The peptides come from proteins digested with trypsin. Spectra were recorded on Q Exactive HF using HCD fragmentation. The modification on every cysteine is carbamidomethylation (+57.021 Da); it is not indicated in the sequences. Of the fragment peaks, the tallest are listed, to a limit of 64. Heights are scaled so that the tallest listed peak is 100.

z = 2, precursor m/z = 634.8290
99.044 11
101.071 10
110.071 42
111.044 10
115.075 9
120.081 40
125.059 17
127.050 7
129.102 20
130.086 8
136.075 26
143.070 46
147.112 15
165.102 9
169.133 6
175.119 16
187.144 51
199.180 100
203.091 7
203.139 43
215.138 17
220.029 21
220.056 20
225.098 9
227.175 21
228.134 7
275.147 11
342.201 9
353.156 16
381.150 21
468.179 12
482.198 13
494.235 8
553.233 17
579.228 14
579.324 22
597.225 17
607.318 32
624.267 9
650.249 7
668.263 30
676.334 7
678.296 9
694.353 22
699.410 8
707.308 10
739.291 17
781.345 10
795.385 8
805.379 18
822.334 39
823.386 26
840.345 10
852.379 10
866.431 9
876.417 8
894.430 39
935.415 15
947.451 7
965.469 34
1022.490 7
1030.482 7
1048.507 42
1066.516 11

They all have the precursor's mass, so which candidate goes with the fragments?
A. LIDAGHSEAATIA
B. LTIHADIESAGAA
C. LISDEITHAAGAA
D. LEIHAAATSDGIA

Chosen: A (LIDAGHSEAATIA). Totals of matched b and y ions: 9 for A, 1 for B, 1 for C and 2 for D.

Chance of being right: 99%
Interpreted peaks: 110.07 = imm H, 199.18 = a2, 203.14 = y2, 227.18 = b2, 342.20 = b3, 353.16 = int. AGHS, 381.15 = int. DAGH, 579.32 = a6, 607.32 = b6, 676.33 = b7-18, 694.35 = b7, 805.38 = b8-18, 823.39 = b8, 866.43 = a9, 876.42 = b9-18, 894.43 = b9, 947.45 = b10-18, 965.47 = b10, 1048.51 = b11-18, 1066.52 = b11